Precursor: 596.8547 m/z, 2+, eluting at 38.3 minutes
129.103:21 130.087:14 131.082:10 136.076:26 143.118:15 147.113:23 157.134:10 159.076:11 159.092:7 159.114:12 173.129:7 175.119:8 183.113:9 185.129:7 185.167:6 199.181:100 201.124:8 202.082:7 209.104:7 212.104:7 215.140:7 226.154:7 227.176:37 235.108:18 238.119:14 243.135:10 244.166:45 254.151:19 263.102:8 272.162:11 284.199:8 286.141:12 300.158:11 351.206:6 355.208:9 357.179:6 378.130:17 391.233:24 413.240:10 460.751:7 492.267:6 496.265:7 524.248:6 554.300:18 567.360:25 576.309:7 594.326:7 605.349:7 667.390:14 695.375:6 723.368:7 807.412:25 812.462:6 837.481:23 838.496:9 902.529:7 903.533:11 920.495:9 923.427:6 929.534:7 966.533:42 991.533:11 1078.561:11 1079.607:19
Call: ILEGIIYFPK (prob. 99%)
Mass error: +3.8 ppm; Matched intensity: 51%; Bond coverage: 9 of 9; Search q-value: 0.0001; Neutral mass: 1191.695 Da; Order taken from the database: none
Peaks accounted for: {"147.113": "y1+", "244.166": "y2+", "391.233": "y3+", "554.300": "y4+", "667.390": "y5+", "837.481": "y7+", "966.533": "y8+", "1079.607": "y9+", "227.176": "b2+", "413.240": "b4+", "129.103": "y1-H2O+", "130.087": "y1-NH3+", "226.154": "y2-H2O+", "199.181": "a2+", "215.140": "internal-LE-CO", "243.135": "internal-LE", "284.199": "internal-GII", "300.158": "internal-LEG", "136.076": "imm Y"}

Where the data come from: The study characterises S-adenosylmethionine synthetase (PfSAMS) of Plasmodium falciparum with a conditional knockdown and proximity-dependent biotin identification (BioID). Parasite lines expressing PfSAMS fused to GFP-BirA were biotin-labelled, and biotinylated proteins from schizonts or gametocytes were enriched on streptavidin and compared with controls to define the PfSAMS interaction network. The sample: organism: Plasmodium falciparum; strain: NF54; extract: streptavidin pull-down of biotinylated proteins; method: nanoLC-MS/MS Orbitrap Exploris 480 DDA positive mode. Digestion: trypsin. Precursors were fragmented using HCD.